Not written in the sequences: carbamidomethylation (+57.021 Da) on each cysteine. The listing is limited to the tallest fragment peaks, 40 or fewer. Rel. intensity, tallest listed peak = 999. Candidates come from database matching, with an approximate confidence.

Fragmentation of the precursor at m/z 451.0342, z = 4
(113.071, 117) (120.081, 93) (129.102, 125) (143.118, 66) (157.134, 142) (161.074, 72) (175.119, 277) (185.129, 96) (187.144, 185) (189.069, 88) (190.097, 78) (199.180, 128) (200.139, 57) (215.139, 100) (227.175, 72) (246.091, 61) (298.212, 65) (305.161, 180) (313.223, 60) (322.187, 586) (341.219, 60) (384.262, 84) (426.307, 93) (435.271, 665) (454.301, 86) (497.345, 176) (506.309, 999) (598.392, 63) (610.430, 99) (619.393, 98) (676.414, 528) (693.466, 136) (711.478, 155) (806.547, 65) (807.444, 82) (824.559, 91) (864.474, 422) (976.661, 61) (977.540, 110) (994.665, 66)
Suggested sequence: AKLIALTLLGMGLALFR
Match confidence: confident
Could also be: none found
Calculated mass: 1800.1059 Da | Precursor mass error: +1.0 ppm | Explained intensity: 87% | Bonds covered: 15 of 16 | Source protein: Serum paraoxonase/arylesterase 1 (PON1, P27169) | Location: 2-18 | Taxon: Homo sapiens | Order taken from the database: A1-K2
Explained peaks:
- 506.31: y4
- 435.27: y3
- 322.19: y2
- 676.41: y6
- 864.47: y8
- 175.12: y1
- 187.14: internal LT-CO
- 305.16: y2-NH3
- 497.35: b5
- 711.48: b7
- 157.13: internal IA-CO
- 693.47: b7-H2O
- 199.18: internal LI-CO
- 215.14: internal LT
- 610.43: b6
- 619.39: y5
- 185.13: internal IA
- 120.08: imm. F
- 426.31: b4
- 824.56: b8
- 189.07: internal GM
- 161.07: internal GM-CO
- 227.18: internal LI
- 994.67: b10
- 806.55: b8-H2O
- 298.21: internal LIA
- 976.66: b10-H2O
- 246.09: internal GMG
- 313.22: b3
- 200.14: b2

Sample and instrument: Sample origin: Homo sapiens. Digestion enzyme: trypsin. The technique used to fragment the peptides was HCD.